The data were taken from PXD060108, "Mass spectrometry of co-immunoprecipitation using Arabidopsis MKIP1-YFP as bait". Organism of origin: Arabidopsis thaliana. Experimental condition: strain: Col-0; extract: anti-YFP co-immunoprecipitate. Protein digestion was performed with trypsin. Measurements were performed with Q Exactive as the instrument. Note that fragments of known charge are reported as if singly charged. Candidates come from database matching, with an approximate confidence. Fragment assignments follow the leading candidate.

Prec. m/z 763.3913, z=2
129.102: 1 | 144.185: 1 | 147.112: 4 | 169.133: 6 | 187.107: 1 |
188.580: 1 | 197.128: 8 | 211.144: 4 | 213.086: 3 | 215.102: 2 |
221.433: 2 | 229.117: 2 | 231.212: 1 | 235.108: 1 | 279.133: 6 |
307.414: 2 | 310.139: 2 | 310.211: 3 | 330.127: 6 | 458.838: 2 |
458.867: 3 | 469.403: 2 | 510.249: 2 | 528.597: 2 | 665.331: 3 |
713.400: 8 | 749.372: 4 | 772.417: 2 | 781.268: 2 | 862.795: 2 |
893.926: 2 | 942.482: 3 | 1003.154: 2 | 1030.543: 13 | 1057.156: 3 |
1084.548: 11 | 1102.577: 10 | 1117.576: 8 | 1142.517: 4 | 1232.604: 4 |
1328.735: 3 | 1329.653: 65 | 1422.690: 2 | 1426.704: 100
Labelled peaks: 749.372 is y5 | 1030.543 is y8 | 1117.576 is y9 | 1232.604 is y10 | 1329.653 is y11 | 665.331 is y11 2+ | 1426.704 is y12 | 197.128 is b2 | 169.133 is a2 | 211.144 is internal PL | 213.086 is internal PD | 310.139 is internal PPD
ID: VPPDSPLAPQWYR (confidence 0.99)
Molecular formula: C72H104N18O19 | Theoretical neutral mass: 1524.7725 Da | Mass error: -2.9 ppm | Explained intensity: 68% | Observed mass: 1524.768 Da | Residues whose order the peaks leave open: P6-A8, P9-R13